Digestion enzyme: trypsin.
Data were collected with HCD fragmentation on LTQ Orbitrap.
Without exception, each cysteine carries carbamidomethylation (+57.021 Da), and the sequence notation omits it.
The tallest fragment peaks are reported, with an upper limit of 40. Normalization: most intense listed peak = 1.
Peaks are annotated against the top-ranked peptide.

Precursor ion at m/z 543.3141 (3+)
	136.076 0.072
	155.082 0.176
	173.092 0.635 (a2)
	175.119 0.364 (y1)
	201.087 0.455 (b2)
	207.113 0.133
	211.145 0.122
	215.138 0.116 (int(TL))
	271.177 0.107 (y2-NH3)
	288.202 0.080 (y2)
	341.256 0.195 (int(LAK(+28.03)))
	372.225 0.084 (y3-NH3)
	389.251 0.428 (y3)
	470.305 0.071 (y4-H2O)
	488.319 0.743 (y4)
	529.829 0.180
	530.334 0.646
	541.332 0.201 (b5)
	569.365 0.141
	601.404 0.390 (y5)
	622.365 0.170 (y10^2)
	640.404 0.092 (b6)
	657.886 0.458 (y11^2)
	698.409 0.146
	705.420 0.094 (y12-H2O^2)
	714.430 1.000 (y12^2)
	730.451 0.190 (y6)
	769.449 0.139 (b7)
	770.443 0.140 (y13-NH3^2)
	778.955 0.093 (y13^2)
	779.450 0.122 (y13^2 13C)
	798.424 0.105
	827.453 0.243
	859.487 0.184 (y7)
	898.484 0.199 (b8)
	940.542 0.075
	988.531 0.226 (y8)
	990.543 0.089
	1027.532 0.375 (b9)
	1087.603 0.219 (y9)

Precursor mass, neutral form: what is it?
That works out to 1626.920 Da: (m/z − 1.00728) × 3.

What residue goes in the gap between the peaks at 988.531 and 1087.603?
The residue matching the gap of 99.072 is valine (V), residue mass 99.068.

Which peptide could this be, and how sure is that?
  AELAK(+28.03)VEEEIVTLR - good

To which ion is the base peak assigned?
You are looking at y12^2 at m/z 714.430, which corresponds to the last 12 residues (LAKVEEEIVTLR), charge 2+.